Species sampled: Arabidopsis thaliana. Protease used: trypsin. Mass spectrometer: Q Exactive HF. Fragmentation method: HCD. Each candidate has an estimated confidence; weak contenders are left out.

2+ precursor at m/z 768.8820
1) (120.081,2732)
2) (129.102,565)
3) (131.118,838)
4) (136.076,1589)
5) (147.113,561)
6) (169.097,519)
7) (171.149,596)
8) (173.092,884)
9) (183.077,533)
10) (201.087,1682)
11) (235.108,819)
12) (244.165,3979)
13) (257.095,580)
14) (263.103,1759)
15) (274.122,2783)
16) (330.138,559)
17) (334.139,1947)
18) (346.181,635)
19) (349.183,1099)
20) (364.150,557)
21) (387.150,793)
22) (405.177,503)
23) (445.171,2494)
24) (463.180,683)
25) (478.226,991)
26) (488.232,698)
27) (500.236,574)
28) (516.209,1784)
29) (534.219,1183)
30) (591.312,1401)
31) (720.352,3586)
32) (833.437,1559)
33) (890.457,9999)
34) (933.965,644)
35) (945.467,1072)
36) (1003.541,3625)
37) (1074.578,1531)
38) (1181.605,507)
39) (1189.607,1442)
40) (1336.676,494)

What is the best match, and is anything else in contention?
EAFDALGIELESSR
Conf.: 99%

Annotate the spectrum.
y8 = 890.457; y9 = 1003.541; y6 = 720.352; immonium F = 120.081; b4-18 = 445.171; internal-AFD = 334.139; b5-18 = 516.209; internal-FD = 263.103; b2 = 201.087; y7 = 833.437; y10 = 1074.578; y11 = 1189.607; y5 = 591.312; b5 = 534.219; y3 = 349.183; y4 = 478.226; a2 = 173.092; internal-FD-28 = 235.108; b4 = 463.180; b2-18 = 183.077; internal-AFDA = 405.177; y12 = 1336.676

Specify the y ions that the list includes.
y3, y4, y5, y6, y7, y8, y9, y10, y11 and y12.